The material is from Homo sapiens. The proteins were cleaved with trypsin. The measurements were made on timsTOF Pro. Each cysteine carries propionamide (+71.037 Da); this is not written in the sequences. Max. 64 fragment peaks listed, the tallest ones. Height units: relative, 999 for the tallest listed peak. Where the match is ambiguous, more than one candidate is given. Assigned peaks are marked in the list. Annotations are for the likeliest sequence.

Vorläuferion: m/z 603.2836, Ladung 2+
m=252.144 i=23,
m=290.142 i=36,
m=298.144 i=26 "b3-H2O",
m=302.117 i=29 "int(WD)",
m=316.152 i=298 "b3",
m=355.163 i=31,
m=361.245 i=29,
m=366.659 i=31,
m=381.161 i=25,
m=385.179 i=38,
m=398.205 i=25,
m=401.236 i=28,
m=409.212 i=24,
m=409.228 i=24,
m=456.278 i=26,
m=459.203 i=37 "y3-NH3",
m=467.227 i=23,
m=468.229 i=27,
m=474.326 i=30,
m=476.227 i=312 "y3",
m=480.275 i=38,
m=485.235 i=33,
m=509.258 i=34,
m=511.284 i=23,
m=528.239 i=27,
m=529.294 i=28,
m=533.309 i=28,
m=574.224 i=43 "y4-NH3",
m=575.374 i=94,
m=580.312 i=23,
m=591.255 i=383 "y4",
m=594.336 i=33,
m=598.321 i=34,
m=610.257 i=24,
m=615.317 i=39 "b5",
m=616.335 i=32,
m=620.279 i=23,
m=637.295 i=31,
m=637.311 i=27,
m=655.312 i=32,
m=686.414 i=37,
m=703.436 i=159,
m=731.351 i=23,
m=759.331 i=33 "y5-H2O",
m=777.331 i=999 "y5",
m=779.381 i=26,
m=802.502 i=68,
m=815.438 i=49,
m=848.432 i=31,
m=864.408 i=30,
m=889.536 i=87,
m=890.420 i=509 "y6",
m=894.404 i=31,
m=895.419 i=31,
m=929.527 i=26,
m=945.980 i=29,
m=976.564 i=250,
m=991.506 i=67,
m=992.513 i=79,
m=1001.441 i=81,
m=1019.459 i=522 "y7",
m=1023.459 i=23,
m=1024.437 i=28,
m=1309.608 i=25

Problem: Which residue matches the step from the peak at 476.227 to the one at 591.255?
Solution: Difference 115.028, in line with aspartate (D) (residue mass 115.027).

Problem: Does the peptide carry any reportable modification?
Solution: None.

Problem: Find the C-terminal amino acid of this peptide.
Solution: Arginine, R.

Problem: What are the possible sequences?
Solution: SVEIWDWDR
Posterior probability: 0.99

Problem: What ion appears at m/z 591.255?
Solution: m/z 591.255 is y4: the last 4 residues (DWDR), charge 1+.

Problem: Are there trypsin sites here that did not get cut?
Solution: None were missed.

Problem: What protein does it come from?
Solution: Protein kinase C alpha type (PRKCA, P17252), residues 241 to 249.